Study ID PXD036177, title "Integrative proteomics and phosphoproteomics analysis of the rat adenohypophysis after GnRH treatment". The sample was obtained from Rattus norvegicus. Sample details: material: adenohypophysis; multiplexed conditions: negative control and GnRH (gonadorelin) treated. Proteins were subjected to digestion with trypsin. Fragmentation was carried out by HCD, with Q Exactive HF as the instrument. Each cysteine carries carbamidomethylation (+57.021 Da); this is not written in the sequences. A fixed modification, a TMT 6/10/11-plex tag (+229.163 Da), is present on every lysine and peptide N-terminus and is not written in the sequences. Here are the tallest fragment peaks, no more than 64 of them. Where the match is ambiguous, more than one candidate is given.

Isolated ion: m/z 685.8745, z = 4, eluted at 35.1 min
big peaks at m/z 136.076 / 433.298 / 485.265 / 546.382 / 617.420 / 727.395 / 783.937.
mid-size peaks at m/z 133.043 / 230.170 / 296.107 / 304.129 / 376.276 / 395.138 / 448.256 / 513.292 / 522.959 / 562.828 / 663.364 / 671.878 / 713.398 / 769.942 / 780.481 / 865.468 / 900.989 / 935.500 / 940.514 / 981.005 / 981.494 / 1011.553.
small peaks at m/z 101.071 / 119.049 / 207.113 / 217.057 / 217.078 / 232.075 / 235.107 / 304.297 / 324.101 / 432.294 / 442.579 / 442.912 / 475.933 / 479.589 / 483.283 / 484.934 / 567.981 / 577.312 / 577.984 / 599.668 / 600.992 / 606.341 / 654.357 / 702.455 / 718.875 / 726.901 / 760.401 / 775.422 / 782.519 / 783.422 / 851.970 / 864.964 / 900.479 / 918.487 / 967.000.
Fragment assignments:
376.276	y_1 +K
433.298	y_2 +G
546.382	y_3 +I
617.420	y_4 +A
780.481	y_5 +Y
940.514	y_6 +C
1011.553	y_7 +A
702.455	b_2 +KD
513.292	b_5^2 +HAD
562.828	b_6^2 +V
606.341	b_7^2 +S
663.364	b_8^2 +N
442.579	b_8^3
727.395	b_9^2 +Q
485.265	b_9^3
783.937	b_10^2 +L
522.959	b_10^3
865.468	b_11^2 +Y
577.312	b_11^3
900.989	b_12^2 +A
600.992	b_12^3
981.005	b_13^2 +C
654.357	b_8-H2O^2
718.875	b_9-NH3^2
775.422	b_10-NH3^2
207.113	internal YA-CO
232.075	internal AC
235.107	internal YA
296.107	internal CY-CO
324.101	internal CY
395.138	internal YAC
101.071	immonium Q
133.043	immonium C(cam)
136.076	immonium Y
230.170	cleaved tag
442.912	b_8^3 13C
Rank 1: KDHADVSNQLYACYAIGK - almost certain, 99%
Modifications: only the fixed ones
Calculated monoisotopic mass: 2739.4623 Da
Share of listed intensity explained: 83%
Backbone bonds with an ion: 14 of 17
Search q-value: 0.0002
Taxon: Rattus norvegicus
Order not shown by the fragments: K1-D2, H3-D5